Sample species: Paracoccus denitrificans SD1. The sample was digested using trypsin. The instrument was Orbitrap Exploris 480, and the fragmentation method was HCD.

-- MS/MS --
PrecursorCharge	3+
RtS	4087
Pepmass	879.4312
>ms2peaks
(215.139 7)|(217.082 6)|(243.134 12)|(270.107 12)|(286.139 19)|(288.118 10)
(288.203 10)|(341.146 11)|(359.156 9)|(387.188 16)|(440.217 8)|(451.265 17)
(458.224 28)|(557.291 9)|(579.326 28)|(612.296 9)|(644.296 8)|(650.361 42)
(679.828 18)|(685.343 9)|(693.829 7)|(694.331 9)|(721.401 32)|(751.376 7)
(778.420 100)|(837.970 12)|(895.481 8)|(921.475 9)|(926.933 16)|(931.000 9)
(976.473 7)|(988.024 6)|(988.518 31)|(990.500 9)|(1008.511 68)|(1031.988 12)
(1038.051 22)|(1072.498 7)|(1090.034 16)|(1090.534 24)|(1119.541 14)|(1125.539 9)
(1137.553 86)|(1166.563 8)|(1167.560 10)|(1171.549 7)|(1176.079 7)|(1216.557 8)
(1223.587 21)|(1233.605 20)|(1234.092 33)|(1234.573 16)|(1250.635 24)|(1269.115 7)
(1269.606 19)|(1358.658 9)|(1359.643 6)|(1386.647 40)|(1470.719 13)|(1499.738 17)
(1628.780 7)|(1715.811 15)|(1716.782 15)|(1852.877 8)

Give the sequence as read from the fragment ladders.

A neutral mass of 2635.272 Da follows from the precursor at m/z 879.4312 with charge 3+.

Here is the y series, read from the C-terminus and starting from water plus a proton (19.018):
y2 288.203: +269.185 = a gap that may be L/I + R (this step gives no order)
y3 451.265: +163.062 = Y
y4 579.326: +128.061 = Q
y5 650.361: +71.035 = A
y6 721.401: +71.040 = A
y7 778.420: +57.019 = G
y9 1008.511: +230.091 = a gap that may be E + T, or M + V (this step gives no order)
y10 1137.553: +129.042 = E
y11 1250.635: +113.082 = L/I
y13 1470.719: +220.084 = a gap that may be G + Y (this step gives no order)
y(n) 1715.811: +245.092 = a gap that may be M + N (this step gives no order)
y(n) 1852.877: +137.066 = H
Final y -> MH+: 783.40 = an unread stretch

Reading the b ions from the N-terminus, with a proton (1.007) as the start:
b(n) 286.139: +285.132 = a gap that may be E + R, or V + W (this step gives no order)
b(n) 387.188: +101.049 = T
b(n) 458.224: +71.036 = A
b(n) 557.291: +99.067 = V
b(n) 685.343: +128.052 = Q
b(n) 921.475: +236.132 = a gap that may be H + V (this step gives no order)
b(n) 1166.563: +245.088 = a gap that may be M + N (this step gives no order)
b(n) 1223.587: +57.024 = G
b(n) 1386.647: +163.060 = Y
b(n) 1499.738: +113.091 = L/I
b(n) 1628.780: +129.042 = E

Given the precursor mass, the b ion at 685.343 and the y ion at 1852.877 break bonds that are 99.07 apart: V

From these steps alone: [285.132]TAVQVH[245.088]GYLE[230.091]GAAQY[269.185]. Leu and Ile weigh the same, so both are written L.

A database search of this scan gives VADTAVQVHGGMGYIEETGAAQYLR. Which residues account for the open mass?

285.132 Da is VAD, whose residues add up to 285.132.
245.088 Da is GGM, whose residues add up to 245.083.
230.091 Da is ET, whose residues add up to 230.090.
269.185 Da is LR, whose residues add up to 269.185.
The peptide's calculated mass is 2635.270 Da.

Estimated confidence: confident, 99%
Interpreted peaks: 778.42 = y7, 1137.55 = y10, 1008.51 = y9, 650.36 = y5, 1386.65 = b14, 721.40 = y6, 458.22 = b5, 579.33 = y4, 1090.53 = y20++ isotope, 1250.64 = y11, 1223.59 = b13, 1233.61 = y23++, 286.14 = b3, 1269.61 = y24++ isotope, 1499.74 = b15, 451.27 = y3, 387.19 = b4, 926.93 = y17++, 1090.03 = y20++, 1715.81 = y16, 1119.54 = y10-H2O, 1470.72 = y13, 1031.99 = y19-NH3++, 270.11 = int ADT-H2O, 243.13 = int IE, 1167.56 = y22-NH3++, 288.12 = int ADT, 288.20 = y2, 359.16 = int ADTA, 685.34 = b7, 1125.54 = y21++, 990.50 = y9-H2O, 694.33 = b14++ isotope, 1358.66 = a14, 612.30 = b13++, 557.29 = b6, 921.48 = b9, 1166.56 = b12, 1852.88 = y17, 440.22 = b5-H2O, 1269.12 = y24++, 215.14 = int IE-CO, 976.47 = y18++, 693.83 = b14++, 1176.08 = y22++, 1628.78 = b16, 217.08 = int DT